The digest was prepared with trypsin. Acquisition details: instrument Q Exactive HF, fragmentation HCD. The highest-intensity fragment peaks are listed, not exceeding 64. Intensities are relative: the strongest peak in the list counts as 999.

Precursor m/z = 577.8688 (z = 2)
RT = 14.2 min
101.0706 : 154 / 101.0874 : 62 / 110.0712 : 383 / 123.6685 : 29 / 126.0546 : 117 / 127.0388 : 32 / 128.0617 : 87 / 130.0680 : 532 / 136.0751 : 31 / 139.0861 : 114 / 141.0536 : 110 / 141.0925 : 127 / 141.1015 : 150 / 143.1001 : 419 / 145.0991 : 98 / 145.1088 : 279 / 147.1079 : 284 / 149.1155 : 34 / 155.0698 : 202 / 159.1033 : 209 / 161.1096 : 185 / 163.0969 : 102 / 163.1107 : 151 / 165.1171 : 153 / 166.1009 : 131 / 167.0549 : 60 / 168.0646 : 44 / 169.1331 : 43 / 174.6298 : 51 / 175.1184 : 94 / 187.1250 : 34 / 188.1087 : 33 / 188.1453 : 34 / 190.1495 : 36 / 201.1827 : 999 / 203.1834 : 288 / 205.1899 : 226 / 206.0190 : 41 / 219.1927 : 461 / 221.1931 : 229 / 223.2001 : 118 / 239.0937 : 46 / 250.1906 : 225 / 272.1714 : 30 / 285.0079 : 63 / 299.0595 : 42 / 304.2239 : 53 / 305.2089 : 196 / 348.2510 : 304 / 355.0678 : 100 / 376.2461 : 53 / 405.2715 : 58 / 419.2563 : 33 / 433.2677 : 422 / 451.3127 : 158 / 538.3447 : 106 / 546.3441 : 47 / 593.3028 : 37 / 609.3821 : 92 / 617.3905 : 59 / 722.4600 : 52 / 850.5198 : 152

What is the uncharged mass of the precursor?
Neutral mass: 1153.723 Da; formula: (m/z − 1.00728) × 2.

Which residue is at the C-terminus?
R, arginine.

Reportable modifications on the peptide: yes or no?
Yes, specifically an iTRAQ 8-plex tag on the N-terminus.

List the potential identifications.
(+304.21)-QLAIHLR
Reliability: 0.90
Alternatives: n/a

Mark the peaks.
175.12 is y1; 538.34 is y4; 609.38 is y5; 722.46 is y6; 433.27 is b1; 617.39 is b3; 405.27 is a1; 101.07 is immonium Q; 110.07 is immonium H; 305.21 is cleaved tag

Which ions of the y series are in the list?
y1, y4, y5 and y6.